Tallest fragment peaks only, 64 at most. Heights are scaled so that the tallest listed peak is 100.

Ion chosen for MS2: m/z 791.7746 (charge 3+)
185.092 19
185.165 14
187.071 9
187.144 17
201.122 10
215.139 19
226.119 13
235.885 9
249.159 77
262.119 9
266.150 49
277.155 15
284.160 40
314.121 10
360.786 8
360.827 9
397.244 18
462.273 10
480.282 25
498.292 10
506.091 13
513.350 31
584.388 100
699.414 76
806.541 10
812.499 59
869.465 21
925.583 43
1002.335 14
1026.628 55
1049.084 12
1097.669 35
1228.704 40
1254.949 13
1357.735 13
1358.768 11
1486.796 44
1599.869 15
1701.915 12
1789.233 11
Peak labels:
185.092  int PS
187.071  int DA
187.144  int LT-CO
215.139  int LT
249.159  a2
266.150  int PSV-H2O
277.155  b2
284.160  int PSV
397.244  int LPSV
498.292  int PSVLT
513.350  y4
584.388  y5
699.414  y6
812.499  y7
925.583  y8
1026.628  y9
1049.084  y19 2+
1097.669  y10
1228.704  y11
1486.796  y13
1599.869  y14
Sequences that fit:
  YLPSVLTIEEMATLLDAPLKR (0.99)
Theoretical neutral mass: 2372.3025 Da
Precursor error: -0.2 ppm
Share of listed intensity explained: 77%
Bond coverage: 11 of 20
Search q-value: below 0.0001
Organism: Chlorobaculum tepidum
Observed mass: 2372.302 Da
Stretches of unproven order: Y1-L2, P3-T7, P18-R21

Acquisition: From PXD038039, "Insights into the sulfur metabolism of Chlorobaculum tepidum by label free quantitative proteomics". The sample material stems from Chlorobaculum tepidum TLS. The sample: material: whole cell lysate; time: 20 hours post incubation. Protease used: trypsin. The peptide ions were fragmented by HCD.